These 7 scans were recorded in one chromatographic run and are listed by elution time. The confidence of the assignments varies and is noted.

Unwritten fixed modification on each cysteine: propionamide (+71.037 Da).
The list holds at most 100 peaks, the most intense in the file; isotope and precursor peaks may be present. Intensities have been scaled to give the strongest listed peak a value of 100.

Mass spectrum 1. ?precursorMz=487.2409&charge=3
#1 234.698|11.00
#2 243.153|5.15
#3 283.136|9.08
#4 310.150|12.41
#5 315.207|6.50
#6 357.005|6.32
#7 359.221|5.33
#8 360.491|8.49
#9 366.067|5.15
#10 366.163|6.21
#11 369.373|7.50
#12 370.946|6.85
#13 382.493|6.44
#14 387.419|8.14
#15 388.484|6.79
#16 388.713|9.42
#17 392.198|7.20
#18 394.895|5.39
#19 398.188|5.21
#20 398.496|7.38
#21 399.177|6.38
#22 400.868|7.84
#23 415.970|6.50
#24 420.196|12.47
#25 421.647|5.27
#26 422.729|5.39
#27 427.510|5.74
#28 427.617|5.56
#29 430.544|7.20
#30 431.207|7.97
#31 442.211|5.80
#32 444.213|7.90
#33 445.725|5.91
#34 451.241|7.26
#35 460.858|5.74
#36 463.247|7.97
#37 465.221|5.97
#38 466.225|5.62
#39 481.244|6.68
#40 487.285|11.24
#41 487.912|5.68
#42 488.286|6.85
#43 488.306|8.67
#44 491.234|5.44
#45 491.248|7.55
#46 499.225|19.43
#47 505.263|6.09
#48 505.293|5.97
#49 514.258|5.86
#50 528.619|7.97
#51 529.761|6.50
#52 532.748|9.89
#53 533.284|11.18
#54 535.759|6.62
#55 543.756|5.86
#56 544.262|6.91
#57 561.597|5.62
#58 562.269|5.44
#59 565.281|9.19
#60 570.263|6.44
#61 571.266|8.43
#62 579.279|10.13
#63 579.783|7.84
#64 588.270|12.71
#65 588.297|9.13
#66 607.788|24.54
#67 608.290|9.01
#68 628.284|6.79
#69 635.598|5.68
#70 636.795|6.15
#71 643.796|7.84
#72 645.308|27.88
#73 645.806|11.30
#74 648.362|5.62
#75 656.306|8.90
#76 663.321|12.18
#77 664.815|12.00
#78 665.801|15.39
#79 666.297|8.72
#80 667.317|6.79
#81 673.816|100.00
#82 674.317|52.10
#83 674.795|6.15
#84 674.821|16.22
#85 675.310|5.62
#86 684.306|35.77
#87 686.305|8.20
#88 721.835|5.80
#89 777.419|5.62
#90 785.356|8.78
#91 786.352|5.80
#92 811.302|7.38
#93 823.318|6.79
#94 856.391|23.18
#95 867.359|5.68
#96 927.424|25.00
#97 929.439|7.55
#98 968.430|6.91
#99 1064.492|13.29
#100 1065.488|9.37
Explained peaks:
m/z 499.23: y5
m/z 570.26: y6 +A
m/z 684.31: y7 +N
m/z 785.36: y8 +T
m/z 856.39: y9 +A
m/z 927.42: y10 +A
m/z 1064.49: y11 +H
m/z 532.75: y11++
m/z 398.19: y12+++ +Q
m/z 645.31: y13++ +P
m/z 673.82: y14++ +G
m/z 533.28: b5
m/z 388.71: b8++ +AAT
m/z 445.73: b9++ +N
m/z 481.24: b10++ +A
m/z 588.27: y12-NH3++
m/z 636.80: y13-NH3++
m/z 664.82: y14-H2O++
m/z 310.15: int. ATH
m/z 420.20: int. GPQH
m/z 645.81: y13++ M+1
m/z 674.32: y14++ M+1
m/z 674.82: y14++ M+2
m/z 1065.49: y11 M+1
Likeliest peptide: IGPQHAATNATHAGN - confident, 99%
Monoisotopic mass: 1458.6964 Da | Precursor error: +3.1 ppm | Bond coverage: 10 of 14 | Source protein: Ras-related protein Rab-2A (RAB2A, P61019)

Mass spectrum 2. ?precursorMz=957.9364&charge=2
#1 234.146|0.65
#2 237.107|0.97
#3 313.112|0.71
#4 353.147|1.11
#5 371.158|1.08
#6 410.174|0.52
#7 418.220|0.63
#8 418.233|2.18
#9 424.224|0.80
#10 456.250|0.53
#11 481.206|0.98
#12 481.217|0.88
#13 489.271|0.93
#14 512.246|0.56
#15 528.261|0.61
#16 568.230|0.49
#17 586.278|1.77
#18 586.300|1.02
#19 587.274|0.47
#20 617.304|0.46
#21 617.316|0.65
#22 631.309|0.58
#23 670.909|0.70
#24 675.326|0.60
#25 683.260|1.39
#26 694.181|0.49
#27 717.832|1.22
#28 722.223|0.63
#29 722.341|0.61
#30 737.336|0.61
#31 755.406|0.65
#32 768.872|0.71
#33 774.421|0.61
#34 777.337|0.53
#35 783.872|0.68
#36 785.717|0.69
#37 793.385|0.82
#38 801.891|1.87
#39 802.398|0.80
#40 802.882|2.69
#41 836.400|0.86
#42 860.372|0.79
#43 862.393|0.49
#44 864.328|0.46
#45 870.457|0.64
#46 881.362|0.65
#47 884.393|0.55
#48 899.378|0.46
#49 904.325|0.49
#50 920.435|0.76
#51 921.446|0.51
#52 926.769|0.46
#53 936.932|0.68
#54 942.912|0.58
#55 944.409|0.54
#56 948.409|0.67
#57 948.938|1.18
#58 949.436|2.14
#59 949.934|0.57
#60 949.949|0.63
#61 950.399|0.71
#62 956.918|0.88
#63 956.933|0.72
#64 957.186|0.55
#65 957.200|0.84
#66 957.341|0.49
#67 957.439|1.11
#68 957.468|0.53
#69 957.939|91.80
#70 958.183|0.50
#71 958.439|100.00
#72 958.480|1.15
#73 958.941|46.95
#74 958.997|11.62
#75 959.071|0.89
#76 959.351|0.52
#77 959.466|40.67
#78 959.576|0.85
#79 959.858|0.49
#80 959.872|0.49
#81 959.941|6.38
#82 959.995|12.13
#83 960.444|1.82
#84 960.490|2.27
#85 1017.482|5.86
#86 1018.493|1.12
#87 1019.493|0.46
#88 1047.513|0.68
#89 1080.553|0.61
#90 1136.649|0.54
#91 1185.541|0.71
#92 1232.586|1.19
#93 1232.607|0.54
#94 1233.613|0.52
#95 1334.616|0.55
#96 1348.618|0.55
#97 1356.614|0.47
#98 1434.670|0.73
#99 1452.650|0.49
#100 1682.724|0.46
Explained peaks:
m/z 234.15: y2 +SK
m/z 418.23: y4 +PS
m/z 489.27: y5 +A
m/z 920.44: y10
m/z 1017.48: y11 +P
m/z 1232.61: y13 +SK
m/z 1434.67: y15 +SD
m/z 717.83: y15++
m/z 801.89: y17++ +PA
m/z 313.11: b4
m/z 410.17: b5 +P
m/z 481.21: b6 +A
m/z 568.23: b7 +S
m/z 683.26: b8 +D
m/z 793.39: y17-NH3++
m/z 881.36: b10-NH3
m/z 948.94: precursor-H2O++
m/z 949.44: precursor-NH3++
m/z 957.94: precursor++
m/z 371.16: int. PASD
m/z 802.40: y17++ M+1
m/z 921.45: y10 M+1
m/z 949.93: precursor-NH3++ M+1
m/z 958.44: precursor++ M+1
m/z 958.94: precursor++ M+2
m/z 1018.49: y11 M+1
m/z 1019.49: y11 M+2
m/z 1233.61: y13 M+1
Likeliest peptide: S(-h2o)DGAPASDSKPGSSEAAPSSK - tentative, 45%; alternatively SD(-h2o)GAPASDSKPGSSEAAPSSK - tentative, 40%
Source protein: Brain acid soluble protein 1 (BASP1, P80723)

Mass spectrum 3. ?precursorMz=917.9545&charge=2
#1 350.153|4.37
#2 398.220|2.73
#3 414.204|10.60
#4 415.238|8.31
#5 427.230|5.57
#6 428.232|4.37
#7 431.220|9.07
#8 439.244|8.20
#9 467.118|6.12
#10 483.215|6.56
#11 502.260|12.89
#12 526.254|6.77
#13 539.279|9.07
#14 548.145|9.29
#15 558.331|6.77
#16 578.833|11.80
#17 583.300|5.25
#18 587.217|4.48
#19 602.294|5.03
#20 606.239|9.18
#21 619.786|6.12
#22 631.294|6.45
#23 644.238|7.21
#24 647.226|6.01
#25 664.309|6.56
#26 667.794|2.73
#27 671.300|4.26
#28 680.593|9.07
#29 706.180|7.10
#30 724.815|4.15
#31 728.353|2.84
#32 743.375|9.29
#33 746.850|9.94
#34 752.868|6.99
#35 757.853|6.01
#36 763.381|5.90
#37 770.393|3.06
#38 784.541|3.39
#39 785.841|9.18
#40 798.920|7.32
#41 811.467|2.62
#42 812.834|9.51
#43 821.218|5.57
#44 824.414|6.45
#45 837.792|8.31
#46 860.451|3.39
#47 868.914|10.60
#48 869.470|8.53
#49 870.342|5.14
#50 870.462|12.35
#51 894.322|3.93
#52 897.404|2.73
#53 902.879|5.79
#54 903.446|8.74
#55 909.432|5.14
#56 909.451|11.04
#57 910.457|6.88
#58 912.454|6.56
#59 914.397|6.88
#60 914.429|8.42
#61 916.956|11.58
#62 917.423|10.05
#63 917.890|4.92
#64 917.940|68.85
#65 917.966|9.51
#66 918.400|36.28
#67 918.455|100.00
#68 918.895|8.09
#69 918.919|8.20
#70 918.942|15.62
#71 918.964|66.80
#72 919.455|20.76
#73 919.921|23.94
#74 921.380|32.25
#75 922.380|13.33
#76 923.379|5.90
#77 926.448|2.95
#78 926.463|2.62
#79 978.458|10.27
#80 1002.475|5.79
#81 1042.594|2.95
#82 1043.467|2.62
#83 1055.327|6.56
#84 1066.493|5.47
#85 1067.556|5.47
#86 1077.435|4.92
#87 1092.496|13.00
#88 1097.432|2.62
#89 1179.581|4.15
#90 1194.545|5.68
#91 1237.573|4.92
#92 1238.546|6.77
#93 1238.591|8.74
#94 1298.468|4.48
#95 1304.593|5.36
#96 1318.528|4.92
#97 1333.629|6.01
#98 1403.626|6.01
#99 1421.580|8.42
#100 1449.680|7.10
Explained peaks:
m/z 415.24: y4
m/z 502.26: y5 +S
m/z 811.47: y8 +PVL
m/z 978.46: y9 +S(ph)
m/z 746.85: y14++
m/z 558.33: b6
m/z 770.39: b8 +PD
m/z 1333.63: b13
m/z 1179.58: y12-H3PO4
m/z 926.46: b10-H3PO4
m/z 1403.63: b14-NH3
m/z 909.43: precursor-NH3++
m/z 917.94: precursor++
Likeliest peptide: VGVSSKPDSS(ph)PVLSPGNK - doubtful, 30%; alternatively VGVSSKPDS(ph)SPVLSPGNK - doubtful, 15%; alternatively something else - tentative, 55%

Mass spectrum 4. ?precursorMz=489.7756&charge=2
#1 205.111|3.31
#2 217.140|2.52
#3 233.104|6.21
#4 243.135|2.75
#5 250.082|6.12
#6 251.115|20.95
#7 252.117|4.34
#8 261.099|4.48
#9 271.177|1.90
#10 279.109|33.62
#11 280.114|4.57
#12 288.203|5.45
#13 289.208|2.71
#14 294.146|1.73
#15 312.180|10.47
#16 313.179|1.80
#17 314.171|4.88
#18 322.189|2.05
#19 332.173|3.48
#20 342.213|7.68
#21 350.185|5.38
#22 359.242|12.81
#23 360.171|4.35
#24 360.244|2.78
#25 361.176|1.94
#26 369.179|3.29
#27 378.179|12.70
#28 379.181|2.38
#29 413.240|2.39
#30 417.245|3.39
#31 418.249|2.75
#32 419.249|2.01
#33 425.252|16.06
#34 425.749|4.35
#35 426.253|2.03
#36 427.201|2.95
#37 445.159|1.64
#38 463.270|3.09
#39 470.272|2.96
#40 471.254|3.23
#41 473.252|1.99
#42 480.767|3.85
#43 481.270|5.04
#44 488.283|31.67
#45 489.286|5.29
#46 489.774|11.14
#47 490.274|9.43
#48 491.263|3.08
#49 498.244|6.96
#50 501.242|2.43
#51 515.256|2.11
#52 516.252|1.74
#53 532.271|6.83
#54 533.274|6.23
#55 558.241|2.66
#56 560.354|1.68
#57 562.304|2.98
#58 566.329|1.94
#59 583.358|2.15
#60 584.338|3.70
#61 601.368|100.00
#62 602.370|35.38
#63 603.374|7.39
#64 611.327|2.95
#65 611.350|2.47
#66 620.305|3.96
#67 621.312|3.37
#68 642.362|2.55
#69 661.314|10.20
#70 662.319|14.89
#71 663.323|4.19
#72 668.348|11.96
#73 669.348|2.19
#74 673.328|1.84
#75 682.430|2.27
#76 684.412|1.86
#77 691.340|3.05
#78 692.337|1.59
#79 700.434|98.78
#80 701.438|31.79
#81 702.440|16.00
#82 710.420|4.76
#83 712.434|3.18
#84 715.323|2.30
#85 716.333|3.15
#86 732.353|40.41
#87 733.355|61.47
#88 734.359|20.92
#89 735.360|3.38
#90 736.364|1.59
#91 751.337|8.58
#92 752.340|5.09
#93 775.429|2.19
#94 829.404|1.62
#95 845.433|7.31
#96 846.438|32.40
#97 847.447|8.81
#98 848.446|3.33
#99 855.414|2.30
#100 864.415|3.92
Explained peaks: none made
Likeliest peptide: no reliable match

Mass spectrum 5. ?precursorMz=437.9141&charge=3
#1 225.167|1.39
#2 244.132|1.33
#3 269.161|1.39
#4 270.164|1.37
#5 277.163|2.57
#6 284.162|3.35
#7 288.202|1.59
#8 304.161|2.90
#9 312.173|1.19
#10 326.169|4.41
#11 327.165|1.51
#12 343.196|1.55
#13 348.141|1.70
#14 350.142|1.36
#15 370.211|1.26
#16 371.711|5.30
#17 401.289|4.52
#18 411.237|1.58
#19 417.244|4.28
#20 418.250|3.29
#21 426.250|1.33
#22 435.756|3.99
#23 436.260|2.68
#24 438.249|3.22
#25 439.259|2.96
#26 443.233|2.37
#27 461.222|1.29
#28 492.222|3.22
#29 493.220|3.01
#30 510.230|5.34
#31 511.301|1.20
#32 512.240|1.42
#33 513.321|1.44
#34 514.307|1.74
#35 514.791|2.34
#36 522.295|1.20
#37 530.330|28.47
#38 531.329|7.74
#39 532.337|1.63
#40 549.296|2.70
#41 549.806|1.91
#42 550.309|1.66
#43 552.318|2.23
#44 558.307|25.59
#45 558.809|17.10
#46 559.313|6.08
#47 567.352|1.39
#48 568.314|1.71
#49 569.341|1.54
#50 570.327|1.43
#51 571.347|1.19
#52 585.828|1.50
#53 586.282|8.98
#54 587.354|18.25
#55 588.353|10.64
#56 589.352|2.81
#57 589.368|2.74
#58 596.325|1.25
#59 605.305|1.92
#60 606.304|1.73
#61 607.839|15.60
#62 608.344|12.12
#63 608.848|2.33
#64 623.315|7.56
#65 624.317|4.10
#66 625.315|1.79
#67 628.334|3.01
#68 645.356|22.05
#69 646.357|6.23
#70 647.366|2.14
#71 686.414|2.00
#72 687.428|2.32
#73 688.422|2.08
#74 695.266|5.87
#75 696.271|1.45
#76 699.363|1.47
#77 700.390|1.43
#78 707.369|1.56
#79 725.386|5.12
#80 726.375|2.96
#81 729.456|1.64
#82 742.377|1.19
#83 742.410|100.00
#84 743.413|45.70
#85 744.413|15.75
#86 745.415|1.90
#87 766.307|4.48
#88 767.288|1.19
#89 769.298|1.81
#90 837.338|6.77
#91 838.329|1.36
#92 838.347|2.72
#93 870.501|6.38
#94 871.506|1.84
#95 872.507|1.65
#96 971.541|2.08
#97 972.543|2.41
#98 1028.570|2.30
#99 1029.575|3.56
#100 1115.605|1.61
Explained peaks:
m/z 304.16: y2 +ER
m/z 417.24: y3 +I
m/z 530.33: y4 +L
m/z 645.36: y5 +D
m/z 742.41: y6 +P
m/z 371.71: y6++
m/z 870.50: y7 +K
m/z 435.76: y7++
m/z 971.54: y8 +T
m/z 1028.57: y9 +G
m/z 514.79: y9++
m/z 1115.61: y10 +S
m/z 558.31: y10++
m/z 607.84: y11++ +V
m/z 284.16: b3 +PVS
m/z 570.33: b6 +GTK
m/z 628.33: y5-NH3
m/z 725.39: y6-NH3
m/z 549.30: y10-H2O++
m/z 552.32: b6-H2O
m/z 326.17: int. PDL
m/z 436.26: y7++ M+1
m/z 531.33: y4 M+1
m/z 532.34: y4 M+2
m/z 558.81: y10++ M+1
m/z 559.31: y10++ M+2
m/z 608.34: y11++ M+1
m/z 608.85: y11++ M+2
m/z 646.36: y5 M+1
m/z 647.37: y5 M+2
m/z 743.41: y6 M+1
m/z 744.41: y6 M+2
m/z 745.42: y6 M+3
m/z 871.51: y7 M+1
m/z 872.51: y7 M+2
m/z 972.54: y8 M+1
Likeliest peptide: PVSGTKPDLIER - confident, 99%
Monoisotopic mass: 1310.7194 Da | Precursor error: +0.8 ppm | Bond coverage: 10 of 11 | Source protein: Myocardin-related transcription factor B (MRTFB, Q9ULH7)

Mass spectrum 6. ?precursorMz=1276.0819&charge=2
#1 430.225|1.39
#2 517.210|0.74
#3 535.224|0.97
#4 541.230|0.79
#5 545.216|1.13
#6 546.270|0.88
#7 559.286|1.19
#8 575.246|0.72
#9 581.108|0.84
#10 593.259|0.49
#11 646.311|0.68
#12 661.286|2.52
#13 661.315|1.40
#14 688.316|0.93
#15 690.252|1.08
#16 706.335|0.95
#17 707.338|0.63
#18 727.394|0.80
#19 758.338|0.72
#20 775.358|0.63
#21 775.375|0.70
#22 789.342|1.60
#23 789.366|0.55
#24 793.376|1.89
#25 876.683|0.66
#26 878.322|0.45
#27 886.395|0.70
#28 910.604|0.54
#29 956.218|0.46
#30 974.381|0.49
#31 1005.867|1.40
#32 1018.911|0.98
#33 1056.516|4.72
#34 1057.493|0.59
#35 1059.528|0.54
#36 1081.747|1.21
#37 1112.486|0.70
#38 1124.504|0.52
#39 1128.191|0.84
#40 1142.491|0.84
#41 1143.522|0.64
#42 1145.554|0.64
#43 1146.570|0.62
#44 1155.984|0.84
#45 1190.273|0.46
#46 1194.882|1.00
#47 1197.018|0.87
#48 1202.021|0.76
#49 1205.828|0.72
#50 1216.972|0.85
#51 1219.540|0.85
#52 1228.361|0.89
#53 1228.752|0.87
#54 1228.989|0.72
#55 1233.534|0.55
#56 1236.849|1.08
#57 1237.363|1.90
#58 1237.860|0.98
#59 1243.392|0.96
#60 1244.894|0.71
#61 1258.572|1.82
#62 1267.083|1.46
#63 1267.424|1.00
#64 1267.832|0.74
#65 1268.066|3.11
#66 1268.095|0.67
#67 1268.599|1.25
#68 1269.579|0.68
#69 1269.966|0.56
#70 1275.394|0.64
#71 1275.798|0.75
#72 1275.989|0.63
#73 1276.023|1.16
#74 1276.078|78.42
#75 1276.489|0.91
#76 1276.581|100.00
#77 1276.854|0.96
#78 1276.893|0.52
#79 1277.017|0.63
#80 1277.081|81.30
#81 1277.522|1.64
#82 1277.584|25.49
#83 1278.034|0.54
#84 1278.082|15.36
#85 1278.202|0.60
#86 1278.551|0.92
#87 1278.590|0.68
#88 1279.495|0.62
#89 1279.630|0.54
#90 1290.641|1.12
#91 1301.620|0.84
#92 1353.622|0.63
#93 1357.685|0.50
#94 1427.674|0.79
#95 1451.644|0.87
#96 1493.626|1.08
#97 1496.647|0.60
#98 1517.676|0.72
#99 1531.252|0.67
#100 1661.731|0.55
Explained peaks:
m/z 546.27: y5
m/z 661.29: y6 +N(deam)
m/z 789.34: y7 +Q
m/z 1056.52: y10 +PGL
m/z 1143.52: y11 +S
m/z 1301.62: y13 +TG
m/z 1517.68: y15 +SE
m/z 1661.73: y17 +SG
m/z 1219.54: y24++
m/z 430.23: b4
m/z 706.34: b6 +EF
m/z 793.38: b7 +S
m/z 688.32: b6-H2O
m/z 775.36: b7-H2O
m/z 1233.53: b12-NH3
m/z 1267.08: precursor-H2O++
m/z 1276.08: precursor++
m/z 707.34: b6 M+1
m/z 1276.58: precursor++ M+1
Likeliest peptide: LQSTEFSPSGSETGSPGLQN(deam)GEGQR - confident, 98%
Monoisotopic mass: 2550.1470 Da | Precursor error: +0.9 ppm | Bond coverage: 12 of 24 | Source protein: Dematin (DMTN, Q08495)

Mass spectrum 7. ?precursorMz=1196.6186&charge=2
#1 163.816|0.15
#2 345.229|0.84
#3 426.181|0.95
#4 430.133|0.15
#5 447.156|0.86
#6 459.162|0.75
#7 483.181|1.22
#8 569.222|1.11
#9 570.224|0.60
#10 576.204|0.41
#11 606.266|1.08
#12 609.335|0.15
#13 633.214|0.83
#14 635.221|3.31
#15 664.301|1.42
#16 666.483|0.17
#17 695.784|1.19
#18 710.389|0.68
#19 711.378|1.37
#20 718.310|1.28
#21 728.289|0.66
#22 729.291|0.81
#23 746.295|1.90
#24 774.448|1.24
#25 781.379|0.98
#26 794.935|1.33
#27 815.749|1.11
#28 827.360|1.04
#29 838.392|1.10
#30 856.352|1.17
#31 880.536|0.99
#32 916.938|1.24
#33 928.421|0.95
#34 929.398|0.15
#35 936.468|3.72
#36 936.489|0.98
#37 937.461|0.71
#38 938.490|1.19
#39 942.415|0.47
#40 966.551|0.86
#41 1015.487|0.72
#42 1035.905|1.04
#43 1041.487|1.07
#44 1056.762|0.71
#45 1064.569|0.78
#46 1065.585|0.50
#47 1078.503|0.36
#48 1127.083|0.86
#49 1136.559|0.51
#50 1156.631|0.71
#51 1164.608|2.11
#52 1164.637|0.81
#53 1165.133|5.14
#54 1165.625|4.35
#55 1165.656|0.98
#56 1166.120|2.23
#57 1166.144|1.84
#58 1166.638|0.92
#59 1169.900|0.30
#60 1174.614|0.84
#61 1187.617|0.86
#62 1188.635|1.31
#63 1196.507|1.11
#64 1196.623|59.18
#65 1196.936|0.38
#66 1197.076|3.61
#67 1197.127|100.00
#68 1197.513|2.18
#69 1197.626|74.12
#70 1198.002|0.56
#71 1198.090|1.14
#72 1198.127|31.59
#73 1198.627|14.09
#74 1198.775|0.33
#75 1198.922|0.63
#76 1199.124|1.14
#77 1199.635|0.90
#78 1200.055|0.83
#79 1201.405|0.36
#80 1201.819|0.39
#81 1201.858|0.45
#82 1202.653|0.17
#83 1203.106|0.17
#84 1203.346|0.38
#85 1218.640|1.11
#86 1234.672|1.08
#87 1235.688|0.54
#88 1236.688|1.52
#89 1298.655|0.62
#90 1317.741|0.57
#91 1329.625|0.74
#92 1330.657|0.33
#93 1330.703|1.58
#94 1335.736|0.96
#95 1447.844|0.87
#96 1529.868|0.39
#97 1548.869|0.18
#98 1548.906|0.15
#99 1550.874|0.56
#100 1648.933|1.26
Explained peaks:
m/z 345.23: y3 +AVR
m/z 609.34: y5 +TY
m/z 710.39: y6 +T
m/z 936.47: y8 +PE
m/z 1064.57: y9 +K
m/z 1234.67: y11 +GL
m/z 774.45: y14++ +TIV
m/z 880.54: y16++ +IV
m/z 447.16: b4
m/z 576.20: b5 +E
m/z 633.21: b6 +G
m/z 746.30: b7 +I
m/z 1529.87: y14-H2O
m/z 728.29: b7-H2O
m/z 827.36: b8-H2O
m/z 928.42: b9-H2O
m/z 1041.49: b10-H2O
m/z 718.31: a7
m/z 1187.62: precursor-H2O++
m/z 1196.62: precursor++
m/z 1197.13: precursor++ M+1
m/z 1197.63: precursor++ M+2
m/z 1198.13: precursor++ M+3
Likeliest peptide: (fo)-EASMEGIVTIVGLKPETTYAVR - leaning, 75%; alternatively EAS(fo)MEGIVTIVGLKPETTYAVR - doubtful, 5%; alternatively something else - doubtful, 20%

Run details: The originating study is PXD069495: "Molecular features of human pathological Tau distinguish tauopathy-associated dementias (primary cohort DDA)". Material from Homo sapiens was analysed. Sample details: material: cerebral cortex; clinical group: chronic traumatic encephalopathy; extract: sarkosyl-insoluble fraction. Protease: trypsin. The instrument was timsTOF Pro.